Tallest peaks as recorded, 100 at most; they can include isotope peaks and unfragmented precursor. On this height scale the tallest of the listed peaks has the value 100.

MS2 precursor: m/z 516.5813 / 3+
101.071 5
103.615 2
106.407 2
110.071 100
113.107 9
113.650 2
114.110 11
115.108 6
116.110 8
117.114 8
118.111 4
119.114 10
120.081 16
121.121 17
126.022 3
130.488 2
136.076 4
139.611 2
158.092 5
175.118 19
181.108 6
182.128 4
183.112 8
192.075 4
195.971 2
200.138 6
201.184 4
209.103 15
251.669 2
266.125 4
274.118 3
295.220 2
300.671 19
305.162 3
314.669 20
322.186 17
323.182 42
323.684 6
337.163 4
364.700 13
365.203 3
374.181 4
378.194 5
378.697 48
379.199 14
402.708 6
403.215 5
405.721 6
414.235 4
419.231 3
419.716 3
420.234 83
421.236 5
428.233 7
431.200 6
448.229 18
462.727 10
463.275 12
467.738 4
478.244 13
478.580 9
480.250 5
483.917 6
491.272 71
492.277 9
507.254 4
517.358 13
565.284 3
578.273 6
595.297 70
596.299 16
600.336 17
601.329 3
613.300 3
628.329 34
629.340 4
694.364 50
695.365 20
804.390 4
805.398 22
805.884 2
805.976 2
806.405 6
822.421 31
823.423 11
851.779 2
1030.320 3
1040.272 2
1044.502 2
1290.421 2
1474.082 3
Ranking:
#1 (+304.21)-DAHQVFGS(+79.97)FR, near certain
Modified residues: an iTRAQ 8-plex tag on the N-terminus and phosphorylation on S8
Molecular formula: C59[13C]7H99N19[15N]O21P
Calculated mass: 1546.7236 Da
Precursor error: -1.0 ppm
Intensity explained: 72%
Bond coverage: 7 of 9
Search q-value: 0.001
Protein: Uncharacterized protein (PHATRDRAFT_49646, B7GBB6)
Measured neutral mass: 1546.722 Da
Stretches of unproven order: F6-S8
Ion assignments: 175.118 (y(1)) | 322.186 (y(2)) | 420.234 (b(1)) | 491.272 (b(2)) | 628.329 (b(3)) | 314.669 (b(3)++) | 378.697 (b(4)++) | 428.233 (b(5)++) | 158.092 (y(1)-NH3) | 305.162 (y(2)-NH3) | 448.229 (y(4)-H3PO4) | 595.297 (y(5)-H3PO4) | 694.364 (y(6)-H3PO4) | 822.421 (y(7)-H3PO4) | 480.250 (y(8)-H3PO4++) | 419.231 (b(5)-H2O++) | 419.716 (b(5)-NH3++) | 463.275 (a(2)) | 600.336 (a(3)) | 483.917 (prec-H3PO4+++) | 181.108 (internal AH-CO) | 209.103 (internal AH) | 266.125 (internal HQ) | 101.071 (Q immonium) | 110.071 (H immonium) | 113.107 (reporter ion) | 114.110 (reporter ion) | 115.108 (reporter ion) | 116.110 (reporter ion) | 117.114 (reporter ion) | 118.111 (reporter ion) | 119.114 (reporter ion) | 121.121 (reporter ion) | 379.199 (b(4)++ 13C) | 421.236 (b(1) 13C) | 492.277 (b(2) 13C) | 596.299 (y(5)-H3PO4 13C) | 695.365 (y(6)-H3PO4 13C) | 823.423 (y(7)-H3PO4 13C)

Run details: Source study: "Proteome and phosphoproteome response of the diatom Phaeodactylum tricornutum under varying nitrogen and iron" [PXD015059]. Organism: Phaeodactylum tricornutum. Recorded for this sample: material: cells. The protein sample was treated with trypsin for digestion. Data were collected on LTQ Orbitrap Velos.